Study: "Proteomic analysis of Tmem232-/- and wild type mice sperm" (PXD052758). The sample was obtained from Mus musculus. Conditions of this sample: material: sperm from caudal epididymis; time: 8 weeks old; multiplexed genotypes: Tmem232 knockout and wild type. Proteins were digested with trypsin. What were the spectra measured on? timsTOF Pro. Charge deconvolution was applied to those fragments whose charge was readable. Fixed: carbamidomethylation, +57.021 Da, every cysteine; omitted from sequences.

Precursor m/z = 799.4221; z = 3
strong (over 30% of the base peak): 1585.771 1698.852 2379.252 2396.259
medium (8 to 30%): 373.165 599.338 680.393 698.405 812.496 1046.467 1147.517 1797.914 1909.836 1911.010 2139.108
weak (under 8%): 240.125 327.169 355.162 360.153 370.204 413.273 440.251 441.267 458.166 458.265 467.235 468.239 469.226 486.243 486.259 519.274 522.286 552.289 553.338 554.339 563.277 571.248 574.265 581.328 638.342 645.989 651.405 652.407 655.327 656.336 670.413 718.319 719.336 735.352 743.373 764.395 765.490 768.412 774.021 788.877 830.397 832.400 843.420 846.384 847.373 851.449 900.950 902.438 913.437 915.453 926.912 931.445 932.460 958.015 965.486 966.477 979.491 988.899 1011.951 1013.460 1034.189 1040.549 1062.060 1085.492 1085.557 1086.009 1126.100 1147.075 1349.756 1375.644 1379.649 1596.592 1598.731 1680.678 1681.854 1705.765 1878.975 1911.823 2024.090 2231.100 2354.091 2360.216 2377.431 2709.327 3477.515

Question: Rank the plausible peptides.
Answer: EKDILVLPLDLTDTSSHEAATK - 99%

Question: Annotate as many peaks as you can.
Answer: {"519.274": "y5+", "656.336": "y6+", "743.373": "y7+", "830.397": "y8+", "931.445": "y9+", "1046.467": "y10+", "1147.517": "y11+", "574.265": "y11++", "1375.644": "y13+", "1585.771": "y15+", "1698.852": "y16+", "1797.914": "y17+", "1911.010": "y18+", "2024.090": "y19+", "2139.108": "y20+", "373.165": "b3+", "486.259": "b4+", "599.338": "b5+", "698.405": "b6+", "913.437": "y9-H2O+", "355.162": "b3-H2O+", "468.239": "b4-H2O+", "469.226": "b4-NH3+", "581.328": "b5-H2O+", "680.393": "b6-H2O+", "670.413": "a6+", "2396.259": "precursor+", "441.267": "int DILV", "655.327": "int PLDLTD"}

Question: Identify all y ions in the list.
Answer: y5, y6, y7, y8, y9, y10, y11, y13, y15, y16, y17, y18, y19 and y20.

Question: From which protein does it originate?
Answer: Dehydrogenase/reductase SDR family member 7 (Dhrs7, Q9CXR1), residues 102 to 123.

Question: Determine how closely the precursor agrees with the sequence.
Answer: The deviation from the calculated m/z of 799.4234 is -1.6 ppm.